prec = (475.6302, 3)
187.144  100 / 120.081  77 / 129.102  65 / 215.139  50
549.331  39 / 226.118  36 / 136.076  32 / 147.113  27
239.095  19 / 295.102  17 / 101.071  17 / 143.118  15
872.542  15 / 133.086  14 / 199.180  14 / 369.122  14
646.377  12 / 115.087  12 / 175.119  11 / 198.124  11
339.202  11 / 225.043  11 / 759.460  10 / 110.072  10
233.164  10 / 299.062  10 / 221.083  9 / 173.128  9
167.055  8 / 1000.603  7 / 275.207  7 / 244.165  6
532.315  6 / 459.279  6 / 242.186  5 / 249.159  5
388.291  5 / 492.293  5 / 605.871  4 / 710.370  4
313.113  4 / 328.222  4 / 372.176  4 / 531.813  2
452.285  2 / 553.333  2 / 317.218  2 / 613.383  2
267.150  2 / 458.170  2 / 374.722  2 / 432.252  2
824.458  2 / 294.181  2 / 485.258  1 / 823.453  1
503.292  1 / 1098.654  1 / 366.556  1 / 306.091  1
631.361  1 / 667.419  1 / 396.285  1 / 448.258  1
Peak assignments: 147.113 [y1] | 275.207 [y2] | 388.291 [y3] | 646.377 [y5] | 759.460 [y6] | 872.542 [y7] | 1000.603 [y8] | 549.331 [y9 2+] | 366.556 [y9 3+] | 605.871 [y10 2+] | 215.139 [b2] | 328.222 [b3] | 553.333 [b5] | 129.102 [y1-H2O] | 492.293 [y8-NH3 2+] | 187.144 [a2] | 339.202 [internal IPQ] | 372.176 [internal IEE] | 452.285 [internal LIPQ] | 485.258 [internal LIEE] | 710.370 [internal PQLIEE] | 101.071 [Imm-Q]
Matches:
1. TLIPQLIEELKK	99%
PTMs: none
Calculated monoisotopic mass: 1423.8650 Da
Precursor mass error: +2.6 ppm
Explained intensity: 50%
Bond coverage: 9 of 11
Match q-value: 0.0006

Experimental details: The enzyme used for digestion was trypsin. The spectra were recorded on Q Exactive HF.